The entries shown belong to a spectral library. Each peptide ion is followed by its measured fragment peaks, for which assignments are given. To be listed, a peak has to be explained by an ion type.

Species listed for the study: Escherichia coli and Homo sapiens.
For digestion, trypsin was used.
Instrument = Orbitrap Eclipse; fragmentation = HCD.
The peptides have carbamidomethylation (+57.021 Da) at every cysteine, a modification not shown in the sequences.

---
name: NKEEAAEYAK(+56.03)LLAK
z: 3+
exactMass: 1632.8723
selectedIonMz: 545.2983
mz: [102.055,129.102,130.086,136.076,147.113,200.140,201.123,218.150,331.234,350.242,369.250,419.230,431.774,444.318,501.231,554.258,572.268,625.292,628.436,643.305,682.450,699.477,754.336,772.347,862.540,935.411,973.563,991.582]
abundance: [24,38,11,100,22,8,13,28,19,8,15,13,18,25,12,20,28,7,39,33,13,70,8,45,48,9,8,12]
ann: ["imm. E","y1-H2O","y1-NH3","imm. Y","y1","y2-H2O","y2-NH3","y2","y3","y6²⁺","internal-AK(+56.03)L","internal-YAK(+56.03)","y7²⁺","y4","b4","b5-H2O","b5","b6-H2O","y5","b6","y6-NH3","y6","b7-H2O","b7","y7","b8","y8-H2O","y8"]
Reliability: strong

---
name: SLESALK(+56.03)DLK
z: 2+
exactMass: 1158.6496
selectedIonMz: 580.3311
mz: [84.044,84.081,86.096,102.055,129.102,130.086,147.113,173.128,201.123,260.197,270.109,288.119,330.167,375.224,401.204,559.345,672.429,743.466,830.498,941.527,959.539]
abundance: [8,16,46,10,42,7,12,100,47,10,5,23,6,13,13,21,17,12,45,13,54]
ann: ["imm. E-H2O","imm. K-NH3","imm. L/I","imm. E","y1-H2O","y1-NH3","y1","a2","b2","y2","internal-ESA-H2O","internal-ESA","b3","y3","internal-LESA","y4","y5","y6","y7","y8-H2O","y8"]
Reliability: strong